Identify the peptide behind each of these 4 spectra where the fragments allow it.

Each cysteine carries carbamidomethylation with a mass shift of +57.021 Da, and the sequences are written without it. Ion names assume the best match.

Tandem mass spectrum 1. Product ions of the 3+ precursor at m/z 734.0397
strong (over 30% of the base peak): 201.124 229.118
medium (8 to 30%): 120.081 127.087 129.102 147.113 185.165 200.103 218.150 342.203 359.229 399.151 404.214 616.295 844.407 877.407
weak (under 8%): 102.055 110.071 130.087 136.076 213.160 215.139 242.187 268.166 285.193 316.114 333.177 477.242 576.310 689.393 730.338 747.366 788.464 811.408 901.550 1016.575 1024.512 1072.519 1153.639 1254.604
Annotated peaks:
m/z 147.113: y1
m/z 218.150: y2
m/z 333.177: y3
m/z 404.214: y4
m/z 616.295: y6
m/z 730.338: y7
m/z 877.407: y8
m/z 844.407: y16(2+)
m/z 129.102: y1-H2O
m/z 130.087: y1-NH3
m/z 201.124: y2-NH3
m/z 399.151: internal PDAD
m/z 102.055: imm E
m/z 120.081: imm F
Rank 1: (carb)-VELKGTVRPANDFNPDADAK (prob. 70%) or VELK(carb)GTVRPANDFNPDADAK (prob. 20%)

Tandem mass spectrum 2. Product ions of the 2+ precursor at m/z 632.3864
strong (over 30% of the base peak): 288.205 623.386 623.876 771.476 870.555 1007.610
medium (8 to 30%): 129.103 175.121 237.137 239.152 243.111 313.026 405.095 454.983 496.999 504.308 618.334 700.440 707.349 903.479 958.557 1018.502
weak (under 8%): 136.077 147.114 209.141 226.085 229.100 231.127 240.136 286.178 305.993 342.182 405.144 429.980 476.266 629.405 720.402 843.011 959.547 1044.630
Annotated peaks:
m/z 175.121: y1
m/z 288.205: y2
m/z 629.405: y5
m/z 700.440: y6
m/z 771.476: y7
m/z 870.555: y8
m/z 1007.610: y9
m/z 504.308: y9(2+)
m/z 239.152: b2-H2O
m/z 240.136: b2-NH3
m/z 476.266: b4-NH3
m/z 618.334: b6-NH3
m/z 958.557: b9-H2O
m/z 959.547: b9-NH3
m/z 623.386: precursor-H2O(2+)
m/z 623.876: precursor-NH3(2+)
m/z 209.141: internal HV-CO
m/z 237.137: internal HV
Rank 1: QKHVAALLDIR (prob. 99%)

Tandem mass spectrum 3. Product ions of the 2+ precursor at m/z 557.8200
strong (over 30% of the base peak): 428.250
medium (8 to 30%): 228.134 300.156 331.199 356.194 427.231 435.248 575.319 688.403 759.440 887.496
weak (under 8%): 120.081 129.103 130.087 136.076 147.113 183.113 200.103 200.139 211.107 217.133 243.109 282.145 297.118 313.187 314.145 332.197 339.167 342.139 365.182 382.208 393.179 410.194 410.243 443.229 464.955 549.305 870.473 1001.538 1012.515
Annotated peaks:
m/z 147.113: y1
m/z 331.199: y3
m/z 428.250: y4
m/z 575.319: y5
m/z 688.403: y6
m/z 759.440: y7
m/z 887.496: y8
m/z 1001.538: y9
m/z 228.134: b2
m/z 356.194: b3
m/z 427.231: b4
m/z 129.103: y1-H2O
m/z 130.087: y1-NH3
m/z 313.187: y3-H2O
m/z 410.243: y4-H2O
m/z 870.473: y8-NH3
m/z 435.248: y8-H2O(2+)
m/z 211.107: b2-NH3
m/z 339.167: b3-NH3
m/z 200.139: a2
m/z 549.305: precursor-NH3(2+)
m/z 200.103: internal QA
m/z 243.109: internal NQ
m/z 282.145: internal PPS
m/z 314.145: internal NQA
m/z 332.197: internal ALF
m/z 120.081: imm F
Rank 1: LNQALFPPSK (prob. 99%)

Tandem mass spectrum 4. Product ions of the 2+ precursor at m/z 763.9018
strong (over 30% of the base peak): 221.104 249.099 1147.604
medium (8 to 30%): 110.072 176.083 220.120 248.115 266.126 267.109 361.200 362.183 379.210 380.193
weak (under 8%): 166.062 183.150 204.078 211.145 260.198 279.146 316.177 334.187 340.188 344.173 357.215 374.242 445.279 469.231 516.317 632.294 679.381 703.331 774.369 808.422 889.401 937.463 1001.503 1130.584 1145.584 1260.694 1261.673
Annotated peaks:
m/z 260.198: y2
m/z 374.242: y3
m/z 445.279: y4
m/z 516.317: y5
m/z 679.381: y6
m/z 808.422: y7
m/z 937.463: y8
m/z 1147.604: y10
m/z 1260.694: y11
m/z 266.126: b2
m/z 379.210: b3
m/z 357.215: y3-NH3
m/z 1130.584: y10-NH3
m/z 248.115: b2-H2O
m/z 249.099: b2-NH3
m/z 361.200: b3-H2O
m/z 362.183: b3-NH3
m/z 183.150: internal IP-CO
m/z 211.145: internal IP
m/z 340.188: internal PLE
m/z 469.231: internal PLEE
m/z 632.294: internal PLEEY
m/z 703.331: internal PLEEYA
m/z 110.072: imm H
Rank 1: QHIPLEEYAANLK picked at isotope +1 (prob. 85%)

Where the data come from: Organism: Homo sapiens. The enzyme used for digestion was trypsin. These are HCD spectra.